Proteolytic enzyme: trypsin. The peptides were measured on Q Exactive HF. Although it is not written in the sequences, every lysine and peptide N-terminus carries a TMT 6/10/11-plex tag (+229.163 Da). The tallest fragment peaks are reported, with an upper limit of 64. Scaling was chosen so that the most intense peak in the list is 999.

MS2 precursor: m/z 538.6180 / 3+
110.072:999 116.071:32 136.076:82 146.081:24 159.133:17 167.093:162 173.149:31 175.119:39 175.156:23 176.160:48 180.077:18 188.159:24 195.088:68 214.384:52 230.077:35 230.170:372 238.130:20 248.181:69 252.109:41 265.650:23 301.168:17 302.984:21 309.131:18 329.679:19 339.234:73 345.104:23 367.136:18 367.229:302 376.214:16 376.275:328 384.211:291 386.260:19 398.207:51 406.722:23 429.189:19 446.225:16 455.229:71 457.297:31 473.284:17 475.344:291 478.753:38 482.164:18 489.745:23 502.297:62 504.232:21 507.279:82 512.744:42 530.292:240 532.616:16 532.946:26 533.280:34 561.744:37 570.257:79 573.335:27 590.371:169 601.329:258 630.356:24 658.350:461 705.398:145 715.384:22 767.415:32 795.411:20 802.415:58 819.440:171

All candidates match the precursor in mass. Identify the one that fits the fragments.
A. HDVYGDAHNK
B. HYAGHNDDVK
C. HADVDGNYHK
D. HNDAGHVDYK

Candidate B: HYAGHNDDVK. A count of matched b and y ions gives 2 for A, 18 for B, 2 for C and 2 for D.

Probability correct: 99%
Ions assigned:
110.072	immonium H
658.350	b4
230.170	tag ion
376.275	y1
367.229	b1
475.344	y2
601.329	b3
530.292	b2
819.440	y5
590.371	y3
167.093	int(GH-CO)
705.398	y4
136.076	immonium Y
570.257	b8++
339.234	a1
455.229	b6++
195.088	int(GH)
502.297	a2
802.415	y5-NH3
398.207	b5++
512.744	b7++
252.109	int(HN)
478.753	y6++
561.744	b8-NH3++
230.077	int(ND)
533.280	parent-NH3+++ iso1
767.415	a5
573.335	a3
532.946	parent-NH3+++
630.356	a4
345.104	int(NDD)
265.650	b2++
504.232	b7-NH3++
795.411	b5
429.189	int(YAGH)
329.679	b4++
367.136	int(HND)
482.164	int(HNDD)
309.131	int(GHN)
301.168	b3++
446.225	b6-H2O++
532.616	parent-H2O+++